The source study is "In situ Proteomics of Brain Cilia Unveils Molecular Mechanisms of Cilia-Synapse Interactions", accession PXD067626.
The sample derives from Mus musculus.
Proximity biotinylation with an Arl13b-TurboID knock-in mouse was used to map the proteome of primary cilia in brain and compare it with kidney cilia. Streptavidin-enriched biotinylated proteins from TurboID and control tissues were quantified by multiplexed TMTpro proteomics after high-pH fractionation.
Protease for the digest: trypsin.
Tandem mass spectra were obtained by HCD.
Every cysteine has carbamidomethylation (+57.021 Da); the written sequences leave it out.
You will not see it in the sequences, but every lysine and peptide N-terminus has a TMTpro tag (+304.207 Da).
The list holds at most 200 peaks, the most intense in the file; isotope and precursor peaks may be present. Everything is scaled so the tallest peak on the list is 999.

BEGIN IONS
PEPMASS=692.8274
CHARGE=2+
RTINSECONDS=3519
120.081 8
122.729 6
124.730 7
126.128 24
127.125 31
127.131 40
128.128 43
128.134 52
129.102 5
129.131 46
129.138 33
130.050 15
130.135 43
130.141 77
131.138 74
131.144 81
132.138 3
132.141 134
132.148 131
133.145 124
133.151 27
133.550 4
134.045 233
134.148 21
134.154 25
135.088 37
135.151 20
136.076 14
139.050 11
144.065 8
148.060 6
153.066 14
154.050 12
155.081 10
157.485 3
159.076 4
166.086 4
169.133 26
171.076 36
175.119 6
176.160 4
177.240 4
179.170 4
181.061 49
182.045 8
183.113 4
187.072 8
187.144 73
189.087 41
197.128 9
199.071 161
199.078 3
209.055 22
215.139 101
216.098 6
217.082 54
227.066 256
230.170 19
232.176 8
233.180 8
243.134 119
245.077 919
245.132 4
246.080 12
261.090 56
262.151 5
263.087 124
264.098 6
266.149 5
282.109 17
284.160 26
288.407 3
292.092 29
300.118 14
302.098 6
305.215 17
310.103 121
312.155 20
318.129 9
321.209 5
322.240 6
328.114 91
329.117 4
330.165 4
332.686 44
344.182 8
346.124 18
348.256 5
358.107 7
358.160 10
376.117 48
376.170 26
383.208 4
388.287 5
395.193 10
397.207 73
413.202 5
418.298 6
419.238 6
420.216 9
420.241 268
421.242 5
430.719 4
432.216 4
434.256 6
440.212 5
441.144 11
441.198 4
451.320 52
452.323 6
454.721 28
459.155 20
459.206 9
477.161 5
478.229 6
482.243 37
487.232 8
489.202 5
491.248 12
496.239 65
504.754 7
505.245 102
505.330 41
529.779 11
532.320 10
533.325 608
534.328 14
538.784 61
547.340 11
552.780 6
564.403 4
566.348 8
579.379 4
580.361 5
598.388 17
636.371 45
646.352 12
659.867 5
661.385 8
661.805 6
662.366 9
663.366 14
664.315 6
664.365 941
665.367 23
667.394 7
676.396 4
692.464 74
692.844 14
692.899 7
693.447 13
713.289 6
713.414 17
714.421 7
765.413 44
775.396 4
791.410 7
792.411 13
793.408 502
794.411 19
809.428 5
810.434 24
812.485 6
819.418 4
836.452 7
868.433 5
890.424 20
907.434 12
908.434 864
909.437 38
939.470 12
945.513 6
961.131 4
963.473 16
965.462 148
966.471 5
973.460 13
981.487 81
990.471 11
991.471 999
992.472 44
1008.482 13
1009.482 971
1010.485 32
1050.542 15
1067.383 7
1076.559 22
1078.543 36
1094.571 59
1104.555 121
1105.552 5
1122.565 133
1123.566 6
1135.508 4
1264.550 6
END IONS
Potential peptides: {"DIMEDTIED": "firm"}
Monoisotopic mass: 1383.6400 Da; Precursor error: +0.2 ppm; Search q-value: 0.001; Source protein: Syntaxin-binding protein 1 (Stxbp1, O08599); Residues: 484-492; Species: Mus musculus; Precursor neutral mass: 1383.640 Da; Peptide ends: one end was not made by the enzyme
Labelled peaks:
mz,ion
126.128,reporter
127.125,reporter
127.131,reporter
128.128,reporter
128.134,reporter
129.131,reporter
129.138,reporter
130.135,reporter
130.141,reporter
131.138,reporter
131.144,reporter
132.138,reporter
132.141,reporter
132.148,reporter
133.145,reporter
133.151,reporter
134.148,reporter
134.154,reporter
135.151,reporter
187.144,int TI-28
189.087,int DT-28
197.128,int TI-18
199.071,int DT-18
215.139,int TI
217.082,int DT
243.134,int IE
245.077,y2-18
245.132,int IM
246.080,y2-18 13C
261.090,int ME
263.087,y2
305.215,intact tag
312.155,int DTI-18
328.114,int EDT-18
329.117,int EDT-18 13C
330.165,int DTI
344.182,int TIE
346.124,int EDT
358.107,int MED-18
358.160,y3-18
376.117,int MED
376.170,y3
420.241,b1
421.242,b1 13C
459.206,y4-18
477.161,int MEDT
489.202,int IMED
505.330,a2
533.325,b2
534.328,b2 13C
636.371,a3
646.352,b3-18
664.365,b3
665.367,b3 13C
765.413,a4
775.396,b4-18
793.408,b4
794.411,b4 13C
890.424,b5-18
908.434,b5
909.437,b5 13C
981.487,a6
991.471,b6-18
992.472,b6-18 13C
1009.482,b6
1010.485,b6 13C
1094.571,a7
1104.555,b7-18
1105.552,b7-18 13C
1122.565,b7
1123.566,b7 13C